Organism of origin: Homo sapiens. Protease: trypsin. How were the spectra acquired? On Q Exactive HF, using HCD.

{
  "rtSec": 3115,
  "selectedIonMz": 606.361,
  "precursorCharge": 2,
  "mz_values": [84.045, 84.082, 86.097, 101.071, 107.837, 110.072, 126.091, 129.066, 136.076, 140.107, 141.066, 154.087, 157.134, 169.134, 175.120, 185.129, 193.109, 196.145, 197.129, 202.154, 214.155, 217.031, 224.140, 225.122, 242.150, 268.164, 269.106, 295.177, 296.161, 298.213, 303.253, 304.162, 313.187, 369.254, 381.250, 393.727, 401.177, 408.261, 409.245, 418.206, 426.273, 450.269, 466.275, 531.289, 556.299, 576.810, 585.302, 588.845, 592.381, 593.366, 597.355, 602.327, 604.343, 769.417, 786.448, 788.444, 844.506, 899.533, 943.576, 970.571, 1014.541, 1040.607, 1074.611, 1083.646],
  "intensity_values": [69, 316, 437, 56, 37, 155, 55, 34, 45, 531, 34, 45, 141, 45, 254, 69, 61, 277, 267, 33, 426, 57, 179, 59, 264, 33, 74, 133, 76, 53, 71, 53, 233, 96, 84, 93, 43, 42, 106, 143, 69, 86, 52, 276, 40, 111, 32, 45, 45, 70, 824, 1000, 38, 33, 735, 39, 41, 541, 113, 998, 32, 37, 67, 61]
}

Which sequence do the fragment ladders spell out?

Taking the precursor at m/z 606.361 with its charge of 2+, we get a neutral mass of 1210.707 Da.

The y-ion series, read from the C-terminus, with a start of 19.018 (water plus a proton):
y1 175.120: +156.102 = R
y2 304.162: +129.042 = E
y3 418.206: +114.044 = N
y4 531.289: +113.083 = L/I
y5 602.327: +71.038 = A
y ion 786.448: +184.121 = possibly A + L/I (order not shown)
y ion 899.533: +113.085 = L/I
y ion 970.571: +71.038 = A
y ion 1083.646: +113.075 = L/I
Final y -> MH+: 128.07 = Q

b ions: N-terminus first, starting mass one proton (1.007):
b2 242.150: +241.143 = possibly L/I + Q (order not shown)
b3 313.187: +71.037 = A
b4 426.273: +113.086 = L/I

Putting the steps together: QLAL(184.121 Da)ALNER. This is not a full sequence. Read L as L or I.

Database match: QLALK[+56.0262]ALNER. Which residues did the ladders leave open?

The gap of 184.121 is K[+56.0262], calculated 184.121.
Calculated mass 1210.703 Da; observed 1210.707 Da.

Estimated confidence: very likely, 90%
Fragment matches:
175.120 y1
304.162 y2
418.206 y3
531.289 y4
602.327 y5
786.448 y6
393.727 y6++
899.533 y7
450.269 y7++
970.571 y8
1083.646 y9
242.150 b2
313.187 b3
426.273 b4
401.177 y3-NH3
585.302 y5-NH3
769.417 y6-NH3
224.140 b2-H2O
225.122 b2-NH3
295.177 b3-H2O
296.161 b3-NH3
408.261 b4-H2O
409.245 b4-NH3
592.381 b5-H2O
593.366 b5-NH3
101.071 a1
214.155 a2
597.355 precursor-H2O++
157.134 LA-CO internal
185.129 LA internal
298.213 LK[+56.0262] internal
84.045 imm. E-H2O
86.097 imm. L/I